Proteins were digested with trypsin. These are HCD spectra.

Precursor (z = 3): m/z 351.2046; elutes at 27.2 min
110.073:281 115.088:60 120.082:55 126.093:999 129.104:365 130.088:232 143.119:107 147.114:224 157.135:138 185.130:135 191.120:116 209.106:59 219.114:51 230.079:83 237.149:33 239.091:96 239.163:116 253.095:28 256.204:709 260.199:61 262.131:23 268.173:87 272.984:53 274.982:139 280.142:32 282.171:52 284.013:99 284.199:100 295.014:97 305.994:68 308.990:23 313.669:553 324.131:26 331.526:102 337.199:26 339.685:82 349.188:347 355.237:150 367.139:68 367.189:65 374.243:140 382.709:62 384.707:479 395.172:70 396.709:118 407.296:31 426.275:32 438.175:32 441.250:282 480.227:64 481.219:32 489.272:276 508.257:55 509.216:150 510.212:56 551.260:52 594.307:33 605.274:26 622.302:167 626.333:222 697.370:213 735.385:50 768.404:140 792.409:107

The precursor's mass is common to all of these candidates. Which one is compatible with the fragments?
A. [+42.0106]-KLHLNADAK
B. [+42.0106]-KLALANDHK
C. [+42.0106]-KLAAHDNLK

Best fit: C

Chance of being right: 98%
Assigned peaks: 110.073 = imm H, 129.104 = y1-H2O, 130.088 = y1-NH3, 143.119 = a1, 147.114 = y1, 157.135 = internal-LA-CO, 185.130 = internal-LA, 209.106 = internal-AH, 230.079 = internal-DN, 253.095 = internal-HD, 256.204 = a2, 260.199 = y2, 280.142 = internal-AAH, 282.171 = b5++, 284.199 = b2, 313.669 = y5++, 324.131 = internal-AHD, 339.685 = b6++, 349.188 = y6++, 355.237 = b3, 367.139 = internal-HDN, 374.243 = y3, 384.707 = y7++, 395.172 = internal-AAHD, 396.709 = b7++, 426.275 = b4, 438.175 = internal-AHDN, 441.250 = y8++, 480.227 = internal-HDNL, 489.272 = y4, 626.333 = y5, 697.370 = y6, 768.404 = y7, 792.409 = b7